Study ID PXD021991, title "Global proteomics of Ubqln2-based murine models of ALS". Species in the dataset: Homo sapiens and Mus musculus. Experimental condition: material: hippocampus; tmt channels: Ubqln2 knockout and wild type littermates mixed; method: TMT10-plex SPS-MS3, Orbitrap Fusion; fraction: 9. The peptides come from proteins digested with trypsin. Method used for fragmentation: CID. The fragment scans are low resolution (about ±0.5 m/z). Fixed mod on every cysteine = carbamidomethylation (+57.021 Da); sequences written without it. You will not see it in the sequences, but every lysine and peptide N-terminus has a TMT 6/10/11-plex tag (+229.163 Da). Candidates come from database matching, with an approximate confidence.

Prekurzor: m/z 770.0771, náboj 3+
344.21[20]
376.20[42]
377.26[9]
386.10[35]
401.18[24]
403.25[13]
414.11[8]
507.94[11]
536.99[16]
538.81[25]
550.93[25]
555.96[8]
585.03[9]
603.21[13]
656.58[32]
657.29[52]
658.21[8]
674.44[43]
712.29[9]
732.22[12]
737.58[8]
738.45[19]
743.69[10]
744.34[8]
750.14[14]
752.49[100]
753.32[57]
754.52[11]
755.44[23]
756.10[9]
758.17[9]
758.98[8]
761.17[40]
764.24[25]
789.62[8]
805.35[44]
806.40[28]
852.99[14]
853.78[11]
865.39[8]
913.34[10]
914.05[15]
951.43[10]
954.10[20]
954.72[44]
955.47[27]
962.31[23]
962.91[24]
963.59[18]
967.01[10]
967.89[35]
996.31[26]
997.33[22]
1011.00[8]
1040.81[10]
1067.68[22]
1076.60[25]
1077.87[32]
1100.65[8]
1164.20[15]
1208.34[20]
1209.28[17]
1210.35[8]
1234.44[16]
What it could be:
1. RPPPQPPTPDYTESDILR - 99%
Formula: C100[13C]4H163N26[15N]O32
Theoretical neutral mass: 2307.2062 Da
Intensity explained: 44%
Annotated peaks: 401.18 = y3, 603.21 = y5, 732.22 = y6, 996.31 = y8, 555.96 = y9++, 1208.34 = y10, 752.49 = y13++, 865.39 = y15++, 913.34 = y16++, 962.31 = y17++, 386.10 = b1, 805.35 = b5, 403.25 = b5++, 1100.65 = b8, 550.93 = b8++, 657.29 = b10++, 738.45 = b11++, 954.72 = b15++, 1011.00 = b16++, 1067.68 = b17++, 764.24 = precursor-H2O+++, 806.40 = b5 13C, 1209.28 = y10 13C